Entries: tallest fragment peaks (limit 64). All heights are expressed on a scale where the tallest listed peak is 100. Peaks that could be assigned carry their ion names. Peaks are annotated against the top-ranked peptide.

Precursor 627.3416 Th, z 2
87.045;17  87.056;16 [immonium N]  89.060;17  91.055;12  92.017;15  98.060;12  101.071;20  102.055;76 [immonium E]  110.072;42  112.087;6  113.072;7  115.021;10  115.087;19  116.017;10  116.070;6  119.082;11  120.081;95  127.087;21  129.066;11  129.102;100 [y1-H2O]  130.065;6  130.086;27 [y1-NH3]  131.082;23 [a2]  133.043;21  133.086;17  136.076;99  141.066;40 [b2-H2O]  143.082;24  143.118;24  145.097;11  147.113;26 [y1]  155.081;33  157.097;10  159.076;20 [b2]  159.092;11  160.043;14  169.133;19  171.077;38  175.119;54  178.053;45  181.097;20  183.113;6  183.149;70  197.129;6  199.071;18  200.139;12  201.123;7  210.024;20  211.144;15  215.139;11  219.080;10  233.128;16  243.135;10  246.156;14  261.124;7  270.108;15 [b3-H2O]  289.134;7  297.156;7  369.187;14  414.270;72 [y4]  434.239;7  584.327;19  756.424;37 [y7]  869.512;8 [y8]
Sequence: ASEPIENVPGLK
Chance of being right: 0.90
Calculated mass: 1252.6663 Da
Bond coverage: 5 of 11
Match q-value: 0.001
From protein: Translation initiation factor eIF2B subunit gamma (eif2b3.L, A0A8J1MVN3)
Residues: 144-155
Observed mass: 1252.669 Da

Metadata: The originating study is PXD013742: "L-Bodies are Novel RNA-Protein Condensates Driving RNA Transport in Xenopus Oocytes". The sample comes from Xenopus laevis. Conditions of this sample: material: oocyte lysate, cross-linked, size-exclusion void-volume fractions; time: stage II oocyte; treatment: control IgG immunoprecipitation. Proteolysis was carried out with trypsin. Instrument used: Q Exactive.